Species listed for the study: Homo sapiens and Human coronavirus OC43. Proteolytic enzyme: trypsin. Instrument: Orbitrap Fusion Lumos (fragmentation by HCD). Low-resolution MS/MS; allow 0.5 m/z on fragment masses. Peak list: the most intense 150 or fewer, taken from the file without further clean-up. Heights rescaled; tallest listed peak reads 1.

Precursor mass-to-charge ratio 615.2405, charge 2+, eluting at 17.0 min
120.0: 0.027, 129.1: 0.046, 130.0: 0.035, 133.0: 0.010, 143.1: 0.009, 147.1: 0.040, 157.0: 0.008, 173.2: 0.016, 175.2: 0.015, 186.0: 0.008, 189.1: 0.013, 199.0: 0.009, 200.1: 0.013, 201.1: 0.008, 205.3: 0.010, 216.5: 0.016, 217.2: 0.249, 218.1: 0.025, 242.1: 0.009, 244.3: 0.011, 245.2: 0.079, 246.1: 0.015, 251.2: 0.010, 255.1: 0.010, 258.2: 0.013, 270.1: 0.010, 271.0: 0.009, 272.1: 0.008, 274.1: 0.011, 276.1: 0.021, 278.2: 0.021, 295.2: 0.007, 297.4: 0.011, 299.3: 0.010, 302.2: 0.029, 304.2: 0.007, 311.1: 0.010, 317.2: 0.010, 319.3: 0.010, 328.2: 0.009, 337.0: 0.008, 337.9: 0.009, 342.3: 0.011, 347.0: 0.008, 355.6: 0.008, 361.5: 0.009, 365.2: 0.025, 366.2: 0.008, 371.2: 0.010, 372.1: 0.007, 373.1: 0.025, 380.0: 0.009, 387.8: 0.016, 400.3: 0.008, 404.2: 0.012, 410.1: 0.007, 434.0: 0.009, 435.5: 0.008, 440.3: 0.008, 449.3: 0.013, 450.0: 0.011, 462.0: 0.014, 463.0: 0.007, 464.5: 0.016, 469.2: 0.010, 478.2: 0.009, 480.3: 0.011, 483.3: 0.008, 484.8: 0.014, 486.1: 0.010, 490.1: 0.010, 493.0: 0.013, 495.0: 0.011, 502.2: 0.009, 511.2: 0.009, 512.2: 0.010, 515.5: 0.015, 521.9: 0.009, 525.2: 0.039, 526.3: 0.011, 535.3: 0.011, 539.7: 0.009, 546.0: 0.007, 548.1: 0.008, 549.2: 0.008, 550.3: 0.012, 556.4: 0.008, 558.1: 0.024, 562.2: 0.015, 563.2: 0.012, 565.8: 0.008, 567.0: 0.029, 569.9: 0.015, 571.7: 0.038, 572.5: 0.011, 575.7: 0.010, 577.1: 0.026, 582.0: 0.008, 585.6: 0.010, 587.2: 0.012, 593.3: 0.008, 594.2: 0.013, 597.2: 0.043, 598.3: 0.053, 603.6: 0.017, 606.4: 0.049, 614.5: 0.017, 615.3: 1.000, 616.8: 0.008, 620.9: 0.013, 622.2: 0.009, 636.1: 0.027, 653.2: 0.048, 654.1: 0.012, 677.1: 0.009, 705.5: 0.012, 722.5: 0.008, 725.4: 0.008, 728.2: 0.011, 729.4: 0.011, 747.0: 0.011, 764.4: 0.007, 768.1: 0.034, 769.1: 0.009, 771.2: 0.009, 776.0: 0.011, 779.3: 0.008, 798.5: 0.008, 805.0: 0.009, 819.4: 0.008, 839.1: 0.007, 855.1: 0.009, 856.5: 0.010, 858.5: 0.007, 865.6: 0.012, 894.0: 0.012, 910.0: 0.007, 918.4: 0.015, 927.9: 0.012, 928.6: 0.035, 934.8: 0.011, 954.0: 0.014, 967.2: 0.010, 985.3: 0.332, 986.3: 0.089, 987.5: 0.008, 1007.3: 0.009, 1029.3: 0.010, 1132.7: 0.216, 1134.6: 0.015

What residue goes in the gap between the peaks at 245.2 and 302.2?
For a gap of 57.0, the match is glycine (G), with residue mass 57.0.

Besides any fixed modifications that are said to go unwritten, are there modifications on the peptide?
Yes, the following: carbamidomethylation on C4 and carbamidomethylation on C7.

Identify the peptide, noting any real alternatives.
PFGC[Carbamidomethyl]DQC[Carbamidomethyl]SMK
P(correct): 0.99

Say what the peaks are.
- immonium F, 120.0
- y1-H2O, 129.1
- y1, 147.1
- a2, 217.2
- b2, 245.2
- a3, 274.1
- y2, 278.2
- b3, 302.2
- y3, 365.2
- y3+i, 366.2
- y4, 525.2
- y4+i, 526.3
- y9^2, 567.0
- parent-H2O^2, 606.4
- y5-NH3, 636.1
- y5, 653.2
- y5+i, 654.1
- y6, 768.1
- y6+i, 769.1
- y7, 928.6
- y8, 985.3
- y8+i, 986.3
- y9, 1132.7

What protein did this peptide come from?
Zinc finger protein 281 (ZNF281, Q9Y2X9, Homo sapiens), residues 316 to 325.

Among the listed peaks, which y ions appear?
y1, y2, y3, y4, y5, y6, y7, y8 and y9.

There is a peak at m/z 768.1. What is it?
That's y6 at m/z 768.1, in other words the last 6 residues (DQCSMK), charge 1+.

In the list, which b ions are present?
b2 and b3.